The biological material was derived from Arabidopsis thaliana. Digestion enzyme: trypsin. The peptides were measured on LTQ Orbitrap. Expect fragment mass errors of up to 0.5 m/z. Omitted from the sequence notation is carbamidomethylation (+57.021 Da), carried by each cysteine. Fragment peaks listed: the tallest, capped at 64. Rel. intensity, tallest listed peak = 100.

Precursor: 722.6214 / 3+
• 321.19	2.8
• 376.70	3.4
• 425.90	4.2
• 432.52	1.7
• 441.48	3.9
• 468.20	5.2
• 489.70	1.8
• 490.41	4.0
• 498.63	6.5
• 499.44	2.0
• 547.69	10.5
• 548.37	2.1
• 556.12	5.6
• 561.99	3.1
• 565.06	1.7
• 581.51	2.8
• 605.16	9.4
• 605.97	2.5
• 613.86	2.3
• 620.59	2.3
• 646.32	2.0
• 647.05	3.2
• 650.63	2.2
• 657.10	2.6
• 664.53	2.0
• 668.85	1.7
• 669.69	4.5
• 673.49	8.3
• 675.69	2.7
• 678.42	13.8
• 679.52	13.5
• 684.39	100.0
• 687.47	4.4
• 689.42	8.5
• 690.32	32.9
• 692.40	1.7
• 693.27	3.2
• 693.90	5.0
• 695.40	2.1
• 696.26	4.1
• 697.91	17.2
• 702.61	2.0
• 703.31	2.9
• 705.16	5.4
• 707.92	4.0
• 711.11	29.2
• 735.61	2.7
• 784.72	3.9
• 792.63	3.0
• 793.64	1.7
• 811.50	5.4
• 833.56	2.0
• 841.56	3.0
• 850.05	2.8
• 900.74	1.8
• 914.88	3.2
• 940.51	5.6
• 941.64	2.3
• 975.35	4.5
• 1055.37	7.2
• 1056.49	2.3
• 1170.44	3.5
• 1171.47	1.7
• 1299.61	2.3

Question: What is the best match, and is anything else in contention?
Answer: QKRGS[Phospho]DDEDDEDDIFSSK, 99%

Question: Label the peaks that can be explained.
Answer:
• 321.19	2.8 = y_3
• 376.70	3.4 = ?
• 425.90	4.2 = ?
• 432.52	1.7 = ?
• 441.48	3.9 = ?
• 468.20	5.2 = y_4
• 489.70	1.8 = ?
• 490.41	4.0 = ?
• 498.63	6.5 = ?
• 499.44	2.0 = ?
• 547.69	10.5 = b_9-NH3²⁺ or b_9-H2O²⁺
• 548.37	2.1 = ?
• 556.12	5.6 = b_9²⁺
• 561.99	3.1 = ?
• 565.06	1.7 = ?
• 581.51	2.8 = ?
• 605.16	9.4 = b_10-NH3²⁺ or b_10-H2O²⁺
• 605.97	2.5 = ?
• 613.86	2.3 = b_10²⁺
• 620.59	2.3 = ?
• 646.32	2.0 = ?
• 647.05	3.2 = ?
• 650.63	2.2 = ?
• 657.10	2.6 = ?
• 664.53	2.0 = ?
• 668.85	1.7 = ?
• 669.69	4.5 = ?
• 673.49	8.3 = ?
• 675.69	2.7 = ?
• 678.42	13.8 = b_11²⁺
• 679.52	13.5 = ?
• 684.39	100.0 = ?
• 687.47	4.4 = ?
• 689.42	8.5 = ?
• 690.32	32.9 = p-H3PO4³⁺
• 692.40	1.7 = ?
• 693.27	3.2 = ?
• 693.90	5.0 = ?
• 695.40	2.1 = ?
• 696.26	4.1 = y_6
• 697.91	17.2 = ?
• 702.61	2.0 = ?
• 703.31	2.9 = ?
• 705.16	5.4 = ?
• 707.92	4.0 = y_12²⁺
• 711.11	29.2 = ?
• 735.61	2.7 = ?
• 784.72	3.9 = ?
• 792.63	3.0 = ?
• 793.64	1.7 = ?
• 811.50	5.4 = y_7
• 833.56	2.0 = ?
• 841.56	3.0 = ?
• 850.05	2.8 = ?
• 900.74	1.8 = ?
• 914.88	3.2 = ?
• 940.51	5.6 = y_8
• 941.64	2.3 = y_8 isotope
• 975.35	4.5 = ?
• 1055.37	7.2 = y_9
• 1056.49	2.3 = y_9 isotope
• 1170.44	3.5 = y_10
• 1171.47	1.7 = y_10 isotope
• 1299.61	2.3 = y_11

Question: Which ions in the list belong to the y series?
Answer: y3, y4, y6, y7, y8, y9, y10, y11 and y12.